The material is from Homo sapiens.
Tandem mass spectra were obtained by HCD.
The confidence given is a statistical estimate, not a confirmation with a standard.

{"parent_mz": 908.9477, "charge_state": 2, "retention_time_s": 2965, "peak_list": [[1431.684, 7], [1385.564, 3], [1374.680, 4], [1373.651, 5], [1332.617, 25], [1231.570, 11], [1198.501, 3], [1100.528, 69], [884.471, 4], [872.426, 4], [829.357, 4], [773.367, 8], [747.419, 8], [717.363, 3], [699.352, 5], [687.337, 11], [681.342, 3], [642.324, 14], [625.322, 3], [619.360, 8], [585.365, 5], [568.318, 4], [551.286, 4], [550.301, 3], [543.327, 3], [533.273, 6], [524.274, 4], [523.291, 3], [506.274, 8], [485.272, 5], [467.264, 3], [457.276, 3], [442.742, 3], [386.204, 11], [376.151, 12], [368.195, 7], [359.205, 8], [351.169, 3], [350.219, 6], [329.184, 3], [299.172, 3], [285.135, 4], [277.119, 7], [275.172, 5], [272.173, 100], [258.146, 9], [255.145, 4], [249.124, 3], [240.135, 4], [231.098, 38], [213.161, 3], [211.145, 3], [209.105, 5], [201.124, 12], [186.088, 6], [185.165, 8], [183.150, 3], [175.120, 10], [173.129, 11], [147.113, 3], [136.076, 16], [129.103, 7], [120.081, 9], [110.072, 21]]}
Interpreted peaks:
y1 175.120
y2 272.173
y6 642.324
y7 773.367
y8 872.426
y10 1100.528
y11 1231.570
y12 1332.617
y13 1431.684
b2 201.124
b3 258.146
b4 386.204
b5 485.272
b7 717.363
y2-17 255.145
b3-18 240.135
b4-18 368.195
b5-18 467.264
b7-18 699.352
a2 173.129
a5 457.276
int(GQ) 186.088
int(IGQ) 299.172
int(QVT) 329.184
Top candidate: SIGQVTMPMVMPSADPR [0.99]
Modifications: none
Molecular formula: C76H129N21O24S3
Calculated mass: 1815.8681 Da
Error: +7.0 ppm
Share of listed intensity explained: 56%
Bond coverage: 11 of 16
Organism: Homo sapiens